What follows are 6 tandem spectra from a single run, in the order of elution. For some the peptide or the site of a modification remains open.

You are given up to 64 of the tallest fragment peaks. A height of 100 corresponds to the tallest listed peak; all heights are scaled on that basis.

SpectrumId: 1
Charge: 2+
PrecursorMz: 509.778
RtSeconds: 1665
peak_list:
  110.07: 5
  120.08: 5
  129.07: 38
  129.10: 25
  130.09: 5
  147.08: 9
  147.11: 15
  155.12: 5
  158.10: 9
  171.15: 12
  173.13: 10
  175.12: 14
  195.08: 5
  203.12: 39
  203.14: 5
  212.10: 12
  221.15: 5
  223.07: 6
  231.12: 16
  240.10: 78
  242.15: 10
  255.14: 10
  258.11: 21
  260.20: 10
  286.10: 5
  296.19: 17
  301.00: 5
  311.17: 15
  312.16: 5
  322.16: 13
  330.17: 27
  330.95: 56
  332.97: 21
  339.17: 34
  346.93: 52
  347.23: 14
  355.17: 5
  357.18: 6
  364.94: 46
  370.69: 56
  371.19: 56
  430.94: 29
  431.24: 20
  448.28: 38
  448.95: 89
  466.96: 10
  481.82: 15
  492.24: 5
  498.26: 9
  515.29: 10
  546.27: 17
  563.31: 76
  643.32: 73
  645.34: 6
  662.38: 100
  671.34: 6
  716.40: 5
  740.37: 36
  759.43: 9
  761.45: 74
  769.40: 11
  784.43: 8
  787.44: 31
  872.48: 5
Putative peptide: Q[+0.9840]QVVDTSLK (0.60); or QQ[+0.9840]VVDTSLK (0.40)
Positional isomers that this scan does not fully resolve.
Interpreted peaks under the best match: 147.11 [y1]; 260.20 [y2]; 347.23 [y3]; 448.28 [y4]; 563.31 [y5]; 662.38 [y6]; 761.45 [y7]; 258.11 [b2]; 357.18 [b3]; 129.10 [y1-H2O]; 130.09 [y1-NH3]; 872.48 [y8-NH3]; 240.10 [b2-H2O]; 339.17 [b3-H2O]

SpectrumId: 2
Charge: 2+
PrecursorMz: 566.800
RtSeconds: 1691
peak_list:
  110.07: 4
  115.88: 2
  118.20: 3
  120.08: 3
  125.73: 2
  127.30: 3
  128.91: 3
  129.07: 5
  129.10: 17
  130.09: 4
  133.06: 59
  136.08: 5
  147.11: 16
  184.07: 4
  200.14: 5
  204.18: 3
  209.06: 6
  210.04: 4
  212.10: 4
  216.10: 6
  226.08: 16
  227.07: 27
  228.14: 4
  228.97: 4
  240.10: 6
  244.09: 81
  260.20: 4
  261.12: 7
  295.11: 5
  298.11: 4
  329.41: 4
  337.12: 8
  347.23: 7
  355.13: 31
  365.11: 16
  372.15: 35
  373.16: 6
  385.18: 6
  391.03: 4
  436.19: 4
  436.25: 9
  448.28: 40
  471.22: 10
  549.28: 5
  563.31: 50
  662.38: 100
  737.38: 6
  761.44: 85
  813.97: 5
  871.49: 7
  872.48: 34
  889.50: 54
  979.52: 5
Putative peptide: N[+0.9840]QQVVDTSLK (0.85); or NQ[+0.9840]QVVDTSLK (0.15)
Positional isomers that this scan does not fully resolve.
Explained intensity: 76%
Interpreted peaks under the best match: 147.11 [y1]; 260.20 [y2]; 347.23 [y3]; 448.28 [y4]; 563.31 [y5]; 662.38 [y6]; 761.44 [y7]; 889.50 [y8]; 244.09 [b2]; 372.15 [b3]; 471.22 [b4]; 129.10 [y1-H2O]; 130.09 [y1-NH3]; 871.49 [y8-H2O]; 872.48 [y8-NH3]; 436.25 [y8-H2O++]; 226.08 [b2-H2O]; 227.07 [b2-NH3]; 355.13 [b3-NH3]; 216.10 [a2]; 200.14 [internal QV-CO]; 228.14 [internal QV]

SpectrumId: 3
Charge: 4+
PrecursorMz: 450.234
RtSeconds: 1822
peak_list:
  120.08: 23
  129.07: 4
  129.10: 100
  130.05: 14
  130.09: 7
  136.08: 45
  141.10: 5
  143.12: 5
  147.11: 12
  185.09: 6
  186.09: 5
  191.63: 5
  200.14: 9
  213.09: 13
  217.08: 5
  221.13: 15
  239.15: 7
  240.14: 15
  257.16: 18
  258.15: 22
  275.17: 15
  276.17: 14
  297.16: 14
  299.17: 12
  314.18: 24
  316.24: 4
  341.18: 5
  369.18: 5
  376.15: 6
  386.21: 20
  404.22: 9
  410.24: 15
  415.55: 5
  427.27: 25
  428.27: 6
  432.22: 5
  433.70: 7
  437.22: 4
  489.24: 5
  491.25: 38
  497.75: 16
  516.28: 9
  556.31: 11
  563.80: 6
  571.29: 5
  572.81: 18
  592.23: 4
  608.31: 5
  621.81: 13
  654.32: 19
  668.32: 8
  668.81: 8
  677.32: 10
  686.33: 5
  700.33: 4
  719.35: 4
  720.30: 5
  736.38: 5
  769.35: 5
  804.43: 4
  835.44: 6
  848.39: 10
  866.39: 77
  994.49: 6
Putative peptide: KQGLETFKPDYSEQK (0.99)
Explained intensity: 82%
Interpreted peaks: 147.11 [y1]; 275.17 [y2]; 404.22 [y3]; 491.25 [y4]; 654.32 [y5]; 866.39 [y7]; 433.70 [y7++]; 994.49 [y8]; 497.75 [y8++]; 571.29 [y9++]; 621.81 [y10++]; 686.33 [y11++]; 257.16 [b2]; 314.18 [b3]; 427.27 [b4]; 556.31 [b5]; 804.43 [b7]; 572.81 [b10++]; 129.10 [y1-H2O]; 130.09 [y1-NH3]; 258.15 [y2-NH3]; 386.21 [y3-H2O]; 848.39 [y7-H2O]; 677.32 [y11-H2O++]; 239.15 [b2-H2O]; 240.14 [b2-NH3]; 297.16 [b3-NH3]; 410.24 [b4-NH3]; 563.80 [b10-H2O++]; 185.09 [internal PD-CO]; 186.09 [internal QG]; 213.09 [internal PD]; 217.08 [internal SE]; 276.17 [internal FK]; 299.17 [internal QGL]; 341.18 [internal KPD]; 376.15 [internal PDY]; 592.23 [internal PDYSE]; 120.08 [imm F]; 136.08 [imm Y]

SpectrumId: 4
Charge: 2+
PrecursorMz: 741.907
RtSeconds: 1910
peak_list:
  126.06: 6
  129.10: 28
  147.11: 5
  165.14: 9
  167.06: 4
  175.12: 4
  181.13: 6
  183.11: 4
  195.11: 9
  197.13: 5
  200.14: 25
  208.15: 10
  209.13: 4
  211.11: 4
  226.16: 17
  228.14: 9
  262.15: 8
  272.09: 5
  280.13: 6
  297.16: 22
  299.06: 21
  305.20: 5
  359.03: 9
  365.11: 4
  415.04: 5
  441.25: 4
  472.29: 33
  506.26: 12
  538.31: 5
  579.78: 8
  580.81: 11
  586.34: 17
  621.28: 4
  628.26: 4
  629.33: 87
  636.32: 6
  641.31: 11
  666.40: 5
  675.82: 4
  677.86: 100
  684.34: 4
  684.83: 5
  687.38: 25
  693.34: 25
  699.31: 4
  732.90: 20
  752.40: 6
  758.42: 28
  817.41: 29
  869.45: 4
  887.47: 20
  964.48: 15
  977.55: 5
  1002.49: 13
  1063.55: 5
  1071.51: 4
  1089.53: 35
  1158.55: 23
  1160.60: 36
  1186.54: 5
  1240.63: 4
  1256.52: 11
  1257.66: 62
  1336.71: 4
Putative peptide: KPPPVFPVDNSSAK (0.99)
Explained intensity: 55%
Interpreted peaks: 147.11 [y1]; 506.26 [y5]; 621.28 [y6]; 817.41 [y8]; 964.48 [y9]; 1063.55 [y10]; 1160.60 [y11]; 580.81 [y11++]; 1257.66 [y12]; 629.33 [y12++]; 677.86 [y13++]; 226.16 [b2]; 666.40 [b6]; 977.55 [b9]; 1336.71 [b13]; 129.10 [y1-H2O]; 200.14 [y2-H2O]; 1240.63 [y12-NH3]; 208.15 [b2-H2O]; 209.13 [b2-NH3]; 305.20 [b3-H2O]; 732.90 [parent-H2O++]; 195.11 [internal PP]; 197.13 [internal PV]; 441.25 [internal PPVF]; 538.31 [internal PPPVF]

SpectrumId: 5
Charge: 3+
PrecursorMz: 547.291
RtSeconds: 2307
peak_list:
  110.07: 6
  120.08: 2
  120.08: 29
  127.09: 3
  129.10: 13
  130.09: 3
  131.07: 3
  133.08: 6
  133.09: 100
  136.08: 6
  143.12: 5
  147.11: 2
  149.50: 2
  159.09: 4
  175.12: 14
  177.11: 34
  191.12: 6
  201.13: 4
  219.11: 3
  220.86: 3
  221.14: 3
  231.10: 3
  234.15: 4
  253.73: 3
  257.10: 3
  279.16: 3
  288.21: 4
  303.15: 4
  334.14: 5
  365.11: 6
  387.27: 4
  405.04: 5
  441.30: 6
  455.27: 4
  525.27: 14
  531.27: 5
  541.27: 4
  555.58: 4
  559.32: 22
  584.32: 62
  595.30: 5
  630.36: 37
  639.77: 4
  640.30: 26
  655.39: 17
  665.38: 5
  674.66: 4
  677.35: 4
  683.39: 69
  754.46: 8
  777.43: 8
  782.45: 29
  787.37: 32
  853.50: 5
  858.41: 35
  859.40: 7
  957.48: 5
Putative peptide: RLQGEVVAFDYQSK (0.99)
Explained intensity: 54%
Interpreted peaks: 147.11 [y1]; 234.15 [y2]; 525.27 [y4]; 640.30 [y5]; 787.37 [y6]; 858.41 [y7]; 957.48 [y8]; 455.27 [b4]; 584.32 [b5]; 683.39 [b6]; 782.45 [b7]; 853.50 [b8]; 129.10 [y1-H2O]; 130.09 [y1-NH3]; 127.09 [b2-NH3++]; 191.12 [b3-NH3++]; 665.38 [b6-H2O]; 655.39 [a6]; 754.46 [a7]; 219.11 [internal AF]; 334.14 [internal AFD]; 120.08 [imm F]; 136.08 [imm Y]

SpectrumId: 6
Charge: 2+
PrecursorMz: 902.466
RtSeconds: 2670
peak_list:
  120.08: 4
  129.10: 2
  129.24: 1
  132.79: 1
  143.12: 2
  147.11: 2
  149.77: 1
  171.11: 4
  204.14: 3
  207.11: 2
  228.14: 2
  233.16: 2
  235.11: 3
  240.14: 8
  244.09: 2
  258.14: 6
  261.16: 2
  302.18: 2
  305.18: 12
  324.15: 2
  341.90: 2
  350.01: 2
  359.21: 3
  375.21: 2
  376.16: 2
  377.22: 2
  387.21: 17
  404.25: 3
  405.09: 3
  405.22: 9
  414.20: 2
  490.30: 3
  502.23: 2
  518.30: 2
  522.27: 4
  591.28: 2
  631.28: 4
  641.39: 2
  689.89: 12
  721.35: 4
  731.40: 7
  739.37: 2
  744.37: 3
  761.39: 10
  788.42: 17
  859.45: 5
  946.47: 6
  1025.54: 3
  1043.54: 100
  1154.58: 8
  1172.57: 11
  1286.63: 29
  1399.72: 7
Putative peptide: GLSFINEPSAGPETVTGK (0.99)
Explained intensity: 86%
Interpreted peaks: 147.11 [y1]; 204.14 [y2]; 305.18 [y3]; 404.25 [y4]; 731.40 [y7]; 788.42 [y8]; 859.45 [y9]; 946.47 [y10]; 1043.54 [y11]; 522.27 [y11++]; 1172.57 [y12]; 1286.63 [y13]; 1399.72 [y14]; 171.11 [b2]; 258.14 [b3]; 405.22 [b4]; 518.30 [b5]; 761.39 [b7]; 129.10 [y1-H2O]; 1025.54 [y11-H2O]; 1154.58 [y12-H2O]; 240.14 [b3-H2O]; 387.21 [b4-H2O]; 744.37 [b7-NH3]; 143.12 [a2]; 377.22 [a4]; 490.30 [a5]; 207.11 [internal SF-CO]; 228.14 [internal IN]; 233.16 [internal FI-CO]; 235.11 [internal SF]; 244.09 [internal NE]; 261.16 [internal FI]; 120.08 [imm F]

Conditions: The sample under study is from Homo sapiens. Fragmentation was carried out by HCD.